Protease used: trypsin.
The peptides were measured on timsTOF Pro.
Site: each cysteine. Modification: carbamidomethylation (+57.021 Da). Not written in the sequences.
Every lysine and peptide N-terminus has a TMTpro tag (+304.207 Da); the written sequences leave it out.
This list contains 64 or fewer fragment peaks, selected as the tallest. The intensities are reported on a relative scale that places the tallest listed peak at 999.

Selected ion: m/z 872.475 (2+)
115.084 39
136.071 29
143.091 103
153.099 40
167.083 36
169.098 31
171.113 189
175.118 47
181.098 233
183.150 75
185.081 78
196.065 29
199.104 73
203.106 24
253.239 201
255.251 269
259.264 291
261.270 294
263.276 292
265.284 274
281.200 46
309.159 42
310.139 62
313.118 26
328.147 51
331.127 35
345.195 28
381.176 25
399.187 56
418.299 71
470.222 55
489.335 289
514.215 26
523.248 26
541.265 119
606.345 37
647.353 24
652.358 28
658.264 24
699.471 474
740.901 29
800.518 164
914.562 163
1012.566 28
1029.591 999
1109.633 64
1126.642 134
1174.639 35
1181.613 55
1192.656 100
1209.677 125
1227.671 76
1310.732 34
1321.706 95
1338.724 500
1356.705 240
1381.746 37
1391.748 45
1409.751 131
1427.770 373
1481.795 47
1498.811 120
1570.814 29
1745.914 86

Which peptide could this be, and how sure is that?
LAPITNDPTEAAAVG [99%]

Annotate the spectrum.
[(418.299, "b1"), (489.335, "b2"), (699.471, "b4"), (800.518, "b5"), (914.562, "b6"), (1029.591, "b7"), (1126.642, "b8"), (1427.770, "b11"), (1498.811, "b12"), (1012.566, "b7-NH3"), (1209.677, "b9-H2O"), (1338.724, "b10-H2O"), (1409.751, "b11-H2O"), (169.098, "int. AP"), (171.113, "int. AV"), (331.127, "int. TND"), (399.187, "int. PTEA"), (470.222, "int. PTEAA"), (541.265, "int. PITND")]

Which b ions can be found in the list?
b1, b2, b4, b5, b6, b7, b8, b11 and b12.

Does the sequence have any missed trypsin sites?
Zero missed sites.